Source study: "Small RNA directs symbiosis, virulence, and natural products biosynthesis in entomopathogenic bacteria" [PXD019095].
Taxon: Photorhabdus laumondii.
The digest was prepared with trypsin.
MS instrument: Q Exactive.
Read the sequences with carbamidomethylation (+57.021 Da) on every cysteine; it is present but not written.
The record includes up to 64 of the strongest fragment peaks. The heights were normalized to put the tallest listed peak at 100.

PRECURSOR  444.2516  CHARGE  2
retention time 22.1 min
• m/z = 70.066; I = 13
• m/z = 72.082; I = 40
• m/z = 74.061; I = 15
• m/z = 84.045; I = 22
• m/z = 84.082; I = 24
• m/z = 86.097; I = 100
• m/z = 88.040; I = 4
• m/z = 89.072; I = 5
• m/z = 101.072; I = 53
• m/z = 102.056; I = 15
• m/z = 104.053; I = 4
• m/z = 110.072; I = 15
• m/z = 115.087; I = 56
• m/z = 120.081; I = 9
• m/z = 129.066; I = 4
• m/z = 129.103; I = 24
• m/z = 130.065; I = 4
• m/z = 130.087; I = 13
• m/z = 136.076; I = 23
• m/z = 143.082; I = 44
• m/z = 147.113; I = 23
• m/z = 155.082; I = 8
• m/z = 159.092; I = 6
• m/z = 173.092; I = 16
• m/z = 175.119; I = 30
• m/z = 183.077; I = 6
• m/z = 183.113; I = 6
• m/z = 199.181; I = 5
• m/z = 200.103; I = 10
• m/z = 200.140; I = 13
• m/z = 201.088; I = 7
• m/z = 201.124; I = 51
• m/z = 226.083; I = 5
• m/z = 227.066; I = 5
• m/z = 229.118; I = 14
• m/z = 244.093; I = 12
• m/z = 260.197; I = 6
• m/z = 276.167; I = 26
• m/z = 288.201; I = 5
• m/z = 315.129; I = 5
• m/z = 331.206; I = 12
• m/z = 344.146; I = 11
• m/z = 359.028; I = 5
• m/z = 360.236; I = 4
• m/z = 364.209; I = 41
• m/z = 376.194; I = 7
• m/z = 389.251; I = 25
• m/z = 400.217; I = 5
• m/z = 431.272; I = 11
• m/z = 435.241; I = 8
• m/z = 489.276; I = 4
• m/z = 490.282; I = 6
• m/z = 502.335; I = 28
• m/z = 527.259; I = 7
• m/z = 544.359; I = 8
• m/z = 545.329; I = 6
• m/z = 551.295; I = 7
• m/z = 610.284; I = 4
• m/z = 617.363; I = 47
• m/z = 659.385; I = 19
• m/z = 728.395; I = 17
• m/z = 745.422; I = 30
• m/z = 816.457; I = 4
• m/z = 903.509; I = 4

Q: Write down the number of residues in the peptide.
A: It has 8 residues.

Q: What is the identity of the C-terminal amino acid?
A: R, that is, arginine.

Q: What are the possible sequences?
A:
- AAQDLLTR | almost certain

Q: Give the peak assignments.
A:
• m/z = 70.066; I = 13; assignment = ?
• m/z = 72.082; I = 40; assignment = ?
• m/z = 74.061; I = 15; assignment = Imm-T
• m/z = 84.045; I = 22; assignment = Imm-Q-NH3
• m/z = 84.082; I = 24; assignment = ?
• m/z = 86.097; I = 100; assignment = Imm-L/I
• m/z = 88.040; I = 4; assignment = Imm-D
• m/z = 89.072; I = 5; assignment = ?
• m/z = 101.072; I = 53; assignment = Imm-Q
• m/z = 102.056; I = 15; assignment = ?
• m/z = 104.053; I = 4; assignment = ?
• m/z = 110.072; I = 15; assignment = ?
• m/z = 115.087; I = 56; assignment = a2
• m/z = 120.081; I = 9; assignment = ?
• m/z = 129.066; I = 4; assignment = ?
• m/z = 129.103; I = 24; assignment = ?
• m/z = 130.065; I = 4; assignment = ?
• m/z = 130.087; I = 13; assignment = ?
• m/z = 136.076; I = 23; assignment = ?
• m/z = 143.082; I = 44; assignment = b2
• m/z = 147.113; I = 23; assignment = ?
• m/z = 155.082; I = 8; assignment = ?
• m/z = 159.092; I = 6; assignment = ?
• m/z = 173.092; I = 16; assignment = ?
• m/z = 175.119; I = 30; assignment = y1
• m/z = 183.077; I = 6; assignment = ?
• m/z = 183.113; I = 6; assignment = ?
• m/z = 199.181; I = 5; assignment = ?
• m/z = 200.103; I = 10; assignment = int. AQ
• m/z = 200.140; I = 13; assignment = ?
• m/z = 201.088; I = 7; assignment = ?
• m/z = 201.124; I = 51; assignment = int. DL-CO
• m/z = 226.083; I = 5; assignment = ?
• m/z = 227.066; I = 5; assignment = ?
• m/z = 229.118; I = 14; assignment = int. DL
• m/z = 244.093; I = 12; assignment = int. QD
• m/z = 260.197; I = 6; assignment = ?
• m/z = 276.167; I = 26; assignment = y2
• m/z = 288.201; I = 5; assignment = ?
• m/z = 315.129; I = 5; assignment = int. AQD
• m/z = 331.206; I = 12; assignment = ?
• m/z = 344.146; I = 11; assignment = ?
• m/z = 359.028; I = 5; assignment = ?
• m/z = 360.236; I = 4; assignment = ?
• m/z = 364.209; I = 41; assignment = y6-H2O²⁺
• m/z = 376.194; I = 7; assignment = ?
• m/z = 389.251; I = 25; assignment = y3
• m/z = 400.217; I = 5; assignment = y7-NH3²⁺
• m/z = 431.272; I = 11; assignment = ?
• m/z = 435.241; I = 8; assignment = precursor-H2O²⁺
• m/z = 489.276; I = 4; assignment = ?
• m/z = 490.282; I = 6; assignment = ?
• m/z = 502.335; I = 28; assignment = y4
• m/z = 527.259; I = 7; assignment = ?
• m/z = 544.359; I = 8; assignment = ?
• m/z = 545.329; I = 6; assignment = ?
• m/z = 551.295; I = 7; assignment = ?
• m/z = 610.284; I = 4; assignment = ?
• m/z = 617.363; I = 47; assignment = y5
• m/z = 659.385; I = 19; assignment = ?
• m/z = 728.395; I = 17; assignment = y6-NH3
• m/z = 745.422; I = 30; assignment = y6
• m/z = 816.457; I = 4; assignment = y7
• m/z = 903.509; I = 4; assignment = ?

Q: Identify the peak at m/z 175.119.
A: It is y1 at m/z 175.119: the last residue (R), charge 1+.

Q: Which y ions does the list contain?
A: y1, y2, y3, y4, y5, y6 and y7.

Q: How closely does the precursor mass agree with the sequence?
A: The expected m/z is 444.2509, making the error +1.6 ppm.